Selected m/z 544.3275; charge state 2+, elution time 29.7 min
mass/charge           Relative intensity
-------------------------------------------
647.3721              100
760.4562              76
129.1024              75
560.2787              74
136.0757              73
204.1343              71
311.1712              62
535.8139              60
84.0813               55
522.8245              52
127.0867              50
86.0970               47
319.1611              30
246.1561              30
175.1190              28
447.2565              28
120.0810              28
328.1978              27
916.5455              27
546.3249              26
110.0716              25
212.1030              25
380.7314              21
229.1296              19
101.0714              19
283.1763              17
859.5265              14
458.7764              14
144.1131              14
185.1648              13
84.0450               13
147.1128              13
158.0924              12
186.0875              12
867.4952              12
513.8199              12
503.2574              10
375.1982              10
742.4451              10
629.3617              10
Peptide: K(carb)GVITVKDGK
Match probability: 0.75
Other possibilities: (carb)-KGVITVKDGK 0.15
Protein match: 60 kDa heat shock protein, mitochondrial (HSPD1, P10809) | Protein positions: 196-205 | Organism: Homo sapiens | Precursor neutral mass: 1086.640 Da
Fragment assignments under the best match: 84.0813 -> imm K-NH3, 86.0970 -> imm L/I, 129.1024 -> y1-H2O, 144.1131 -> a1, 147.1128 -> y1, 204.1343 -> y2, 212.1030 -> b2-NH3, 229.1296 -> b2, 311.1712 -> b3-NH3, 319.1611 -> y3, 328.1978 -> b3, 380.7314 -> y7^2, 447.2565 -> y4, 458.7764 -> y9^2, 535.8139 -> precursor-NH3^2, 546.3249 -> y5, 629.3617 -> y6-H2O, 647.3721 -> y6, 742.4451 -> y7-H2O, 760.4562 -> y7, 859.5265 -> y8, 867.4952 -> b8-NH3, 916.5455 -> y9

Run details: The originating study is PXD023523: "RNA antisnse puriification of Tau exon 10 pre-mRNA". Derived from Homo sapiens. RNA antisense purification with mass spectrometry (RAP-MS) was used to identify RNA-binding proteins that interact with Tau pre-mRNA around exon 10 in UV-crosslinked SH-SY5Y neuroblastoma cells stably expressing a Tau minigene. Pull-downs with Tau minigene-targeting probes were compared with pull-downs using GAPDH mature mRNA probes as a negative control, two replicates each. Proteins were proteolysed with trypsin. Acquired on Q Exactive HF with HCD.